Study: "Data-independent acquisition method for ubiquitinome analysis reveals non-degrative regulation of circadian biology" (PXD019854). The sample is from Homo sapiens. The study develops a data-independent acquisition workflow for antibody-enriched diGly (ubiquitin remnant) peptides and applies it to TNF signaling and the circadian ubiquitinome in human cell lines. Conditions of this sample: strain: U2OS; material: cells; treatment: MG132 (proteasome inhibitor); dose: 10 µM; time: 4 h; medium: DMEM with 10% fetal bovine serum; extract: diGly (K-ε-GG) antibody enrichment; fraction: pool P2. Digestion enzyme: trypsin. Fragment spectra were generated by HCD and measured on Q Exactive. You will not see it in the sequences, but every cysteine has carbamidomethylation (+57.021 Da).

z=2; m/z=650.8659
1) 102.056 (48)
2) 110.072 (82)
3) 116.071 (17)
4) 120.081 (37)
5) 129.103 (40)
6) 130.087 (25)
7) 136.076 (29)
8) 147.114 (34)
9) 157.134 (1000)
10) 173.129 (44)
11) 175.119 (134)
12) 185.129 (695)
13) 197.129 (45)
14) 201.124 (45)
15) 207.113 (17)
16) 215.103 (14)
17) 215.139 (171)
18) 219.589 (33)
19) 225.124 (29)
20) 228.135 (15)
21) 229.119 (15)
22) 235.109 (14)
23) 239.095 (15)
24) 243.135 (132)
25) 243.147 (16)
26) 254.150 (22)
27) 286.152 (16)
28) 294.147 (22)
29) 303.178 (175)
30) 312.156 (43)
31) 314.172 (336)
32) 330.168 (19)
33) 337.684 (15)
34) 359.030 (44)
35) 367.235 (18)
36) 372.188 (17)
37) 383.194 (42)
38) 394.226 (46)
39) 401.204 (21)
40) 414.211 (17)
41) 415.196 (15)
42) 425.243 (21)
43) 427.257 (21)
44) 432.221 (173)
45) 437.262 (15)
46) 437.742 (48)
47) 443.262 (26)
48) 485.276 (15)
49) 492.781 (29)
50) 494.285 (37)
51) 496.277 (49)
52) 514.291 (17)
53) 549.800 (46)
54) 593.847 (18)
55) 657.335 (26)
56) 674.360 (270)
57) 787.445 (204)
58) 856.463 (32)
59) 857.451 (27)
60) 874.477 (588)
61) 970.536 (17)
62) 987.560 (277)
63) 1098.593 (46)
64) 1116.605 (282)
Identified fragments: {"157.134": "a2", "185.129": "b2", "874.477": "y6", "314.172": "b3", "1116.605": "y8", "987.560": "y7", "674.360": "y4", "787.445": "y5", "303.178": "y2", "432.221": "y3", "215.139": "internal IE-CO", "175.119": "y1", "243.135": "internal IE", "496.277": "b5-H2O", "102.056": "immonium E", "437.742": "y6^2", "1098.593": "y8-H2O", "394.226": "y5^2", "549.800": "y8-H2O^2", "201.124": "internal LS", "173.129": "internal LS-CO", "312.156": "internal ELS-H2O", "494.285": "y7^2", "856.463": "y6-H2O", "225.124": "internal IE-H2O", "857.451": "y6-NH3", "657.335": "y4-NH3", "443.262": "internal SLK[GG]", "427.257": "b4", "330.168": "internal ELS", "414.211": "y3-H2O", "372.188": "internal K[GG]E", "970.536": "y7-NH3", "514.291": "b5", "286.152": "y2-NH3", "415.196": "y3-NH3", "485.276": "y7-H2O^2"}
Top candidate: AIELSLK[GG]EQR
P(correct): 0.99
Modified residues: a diglycine remnant of ubiquitin on K7
Chemical formula: C55H97N17O19
Bonds covered: 8 of 9
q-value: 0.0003
From protein: Signal transducing adapter molecule 1 (STAM, Q92783)
Location: 179-188
Protein's organism: Homo sapiens
Observed mass: 1299.717 Da